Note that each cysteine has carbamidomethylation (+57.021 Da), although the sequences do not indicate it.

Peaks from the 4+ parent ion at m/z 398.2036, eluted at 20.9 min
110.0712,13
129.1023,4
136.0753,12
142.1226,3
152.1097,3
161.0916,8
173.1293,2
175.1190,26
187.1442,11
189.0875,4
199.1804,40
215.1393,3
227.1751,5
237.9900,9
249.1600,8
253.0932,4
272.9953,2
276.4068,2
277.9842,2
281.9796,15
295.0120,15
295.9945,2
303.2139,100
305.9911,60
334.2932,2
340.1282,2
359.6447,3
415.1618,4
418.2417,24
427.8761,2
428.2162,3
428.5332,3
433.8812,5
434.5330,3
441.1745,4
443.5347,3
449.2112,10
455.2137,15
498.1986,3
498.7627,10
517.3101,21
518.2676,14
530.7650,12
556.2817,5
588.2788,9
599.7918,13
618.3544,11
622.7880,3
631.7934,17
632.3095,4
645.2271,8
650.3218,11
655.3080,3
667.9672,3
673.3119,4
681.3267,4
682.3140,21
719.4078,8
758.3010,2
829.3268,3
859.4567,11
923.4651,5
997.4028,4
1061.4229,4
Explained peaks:
* 175.1190 = y1
* 303.2139 = y2
* 152.1097 = y2(2+)
* 418.2417 = y3
* 517.3101 = y4
* 618.3544 = y5
* 719.4078 = y6
* 923.4651 = y8
* 530.7650 = y9(2+)
* 588.2788 = y10(2+)
* 631.7934 = y11(2+)
* 682.3140 = y12(2+)
* 455.2137 = y12(3+)
* 227.1751 = b2
* 498.7627 = y9-CH4SO(2+)
* 556.2817 = y10-CH4SO(2+)
* 599.7918 = y11-CH4SO(2+)
* 622.7880 = y11-H2O(2+)
* 650.3218 = y12-CH4SO(2+)
* 673.3119 = y12-H2O(2+)
* 199.1804 = a2
* 161.0916 = int(TS-CO)
* 187.1442 = int(IT-CO)
* 189.0875 = int(TS)
* 215.1393 = int(IT)
* 253.0932 = int(DH)
* 340.1282 = int(SDH)
* 441.1745 = int(TSDH)
* 110.0712 = immonium H
Suggested sequence: IITSDHGM(+15.99)TTVDKR, probability 0.99
Mods: oxidation on M8; Calculated monoisotopic mass: 1588.7879 Da; Precursor error: -1.6 ppm; Share of listed intensity explained: 63%; Taxon: Homo sapiens; Measured neutral mass: 1588.785 Da

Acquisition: Sample species: Homo sapiens. Fragmentation mode: HCD.